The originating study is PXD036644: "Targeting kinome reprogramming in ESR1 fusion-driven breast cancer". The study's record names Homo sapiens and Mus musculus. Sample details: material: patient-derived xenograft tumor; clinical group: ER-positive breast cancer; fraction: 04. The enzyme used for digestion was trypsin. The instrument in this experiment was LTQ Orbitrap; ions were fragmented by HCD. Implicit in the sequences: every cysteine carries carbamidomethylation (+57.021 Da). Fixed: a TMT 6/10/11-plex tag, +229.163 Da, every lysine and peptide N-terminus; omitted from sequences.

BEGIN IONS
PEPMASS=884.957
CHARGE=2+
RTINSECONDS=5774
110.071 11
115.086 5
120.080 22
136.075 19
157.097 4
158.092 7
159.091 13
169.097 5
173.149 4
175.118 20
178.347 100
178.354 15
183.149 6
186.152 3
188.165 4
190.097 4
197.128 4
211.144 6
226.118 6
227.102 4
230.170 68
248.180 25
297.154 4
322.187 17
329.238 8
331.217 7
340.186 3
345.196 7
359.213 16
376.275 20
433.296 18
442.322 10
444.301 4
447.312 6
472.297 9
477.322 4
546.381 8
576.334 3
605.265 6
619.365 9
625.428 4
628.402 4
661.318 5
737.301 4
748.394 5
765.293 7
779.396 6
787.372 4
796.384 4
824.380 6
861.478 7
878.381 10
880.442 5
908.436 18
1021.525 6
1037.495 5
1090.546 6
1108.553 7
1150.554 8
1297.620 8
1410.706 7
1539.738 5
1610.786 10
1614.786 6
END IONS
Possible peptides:
1. ELFCELSPLEFR | almost certain
Mods: only the fixed ones
Elemental formula: C78[13C]4H126N17[15N]O23S
Calculated mass: 1767.9068 Da
Cleavages seen: 9 of 11
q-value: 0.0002
Observed mass: 1767.899 Da
Order taken from the database: P8-E10
Peaks accounted for:
ion	m/z
immonium F	120.08
y1-NH3	158.09
y1	175.12
intact tag	230.17
y2	322.19
a1	331.22
int. PLE	340.19
b1	359.21
a2	444.30
b2	472.30
b3	619.37
y6	748.39
b4	779.40
y7	861.48
a5	880.44
b5	908.44
b6	1021.53
b7-H2O	1090.55
b7	1108.55
y9	1150.55
y10	1297.62
y11	1410.71